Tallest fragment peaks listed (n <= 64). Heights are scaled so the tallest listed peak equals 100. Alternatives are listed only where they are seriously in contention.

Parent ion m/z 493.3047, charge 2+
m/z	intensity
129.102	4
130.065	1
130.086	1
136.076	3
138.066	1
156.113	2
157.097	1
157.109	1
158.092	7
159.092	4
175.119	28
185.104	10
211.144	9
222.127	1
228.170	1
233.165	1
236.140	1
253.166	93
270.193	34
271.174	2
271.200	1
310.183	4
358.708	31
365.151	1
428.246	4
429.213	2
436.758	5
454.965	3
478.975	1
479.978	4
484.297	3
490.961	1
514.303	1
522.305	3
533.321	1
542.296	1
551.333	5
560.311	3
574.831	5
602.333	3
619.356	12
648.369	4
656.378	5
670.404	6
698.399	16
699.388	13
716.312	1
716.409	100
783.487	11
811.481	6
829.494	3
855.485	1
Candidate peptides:
1) LRPPSFLR, 0.99
Elemental formula: C46H76N14O10 | Theoretical neutral mass: 984.5869 Da | Share of listed intensity explained: 84% | Bond coverage: 7 of 7 | Protein match: Alpha-crystallin B chain (CRYAB, P02511) | Organism: Homo sapiens | Measured neutral mass: 984.595 Da | Peptide ends: one end was not made by the enzyme
Fragment assignments:
y6	716.409
b2-NH3	253.166
b2	270.193
y6++	358.708
y1	175.119
b6	698.399
y6-NH3	699.388
y5	619.356
a7	783.487
y1-NH3	158.092
b7	811.481
a6	670.404
b5	551.333
y7++	436.758
y5++	310.183
y7-NH3++	428.246
y4	522.305
prec-H2O++	484.297
y5-NH3	602.333
y2-NH3	271.174
internal PPSF	429.213
internal PPSFL	542.296
y7-NH3	855.485
y1-H2O	157.109
b5-H2O	533.321

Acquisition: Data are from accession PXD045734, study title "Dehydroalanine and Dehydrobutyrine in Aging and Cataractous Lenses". Taxonomy: Homo sapiens. Sample conditions: material: lens fiber cells; extract: urea-insoluble fraction; lens region: inner nucleus. The digesting enzyme was trypsin. The instrument in this experiment was Q Exactive; ions were fragmented by HCD.